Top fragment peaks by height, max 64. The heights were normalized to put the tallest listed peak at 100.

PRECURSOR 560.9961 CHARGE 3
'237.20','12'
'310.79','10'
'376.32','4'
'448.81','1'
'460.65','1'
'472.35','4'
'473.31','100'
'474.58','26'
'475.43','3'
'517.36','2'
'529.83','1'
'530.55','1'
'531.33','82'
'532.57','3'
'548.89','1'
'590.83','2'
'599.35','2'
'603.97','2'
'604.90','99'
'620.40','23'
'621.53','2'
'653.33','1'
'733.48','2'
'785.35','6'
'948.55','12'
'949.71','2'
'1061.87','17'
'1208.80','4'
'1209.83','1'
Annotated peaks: y1 = 376.32, y2 = 473.31, y2^2+ = 237.20, y3 = 620.40, y3^2+ = 310.79, y4 = 733.48, b3 = 599.35, b5 = 785.35, b6 = 948.55, b6^2+ = 474.58, b7^2+ = 531.33, b8 = 1208.80, b8^2+ = 604.90, y3 isotope = 621.53, b6 isotope = 949.71, b8 isotope = 1209.83
Interpretation: [TMT6plex]-QQIGEYLFPK[TMT6plex]
Assignment confidence: 0.99
Mods: a TMT 6/10/11-plex tag on the N-terminus and a TMT 6/10/11-plex tag on K10 | Elemental formula: C74[13C]8H127N15[15N]2O20 | Theoretical neutral mass: 1679.9652 Da | Source protein: Polyadenylate-binding protein (PAPYR_3454, A0ABQ8UML7) | Protein's organism: Paratrimastix pyriformis | Observed mass: 1679.966 Da

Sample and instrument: Species: Paratrimastix pyriformis. Sample details: material: cells; tmt channels: differential centrifugation subcellular fractions (LOPIT). Protein digestion was performed with trypsin. Run on Orbitrap Fusion, fragmented with CID. Fragment masses are of low resolution, good to about 0.5 m/z.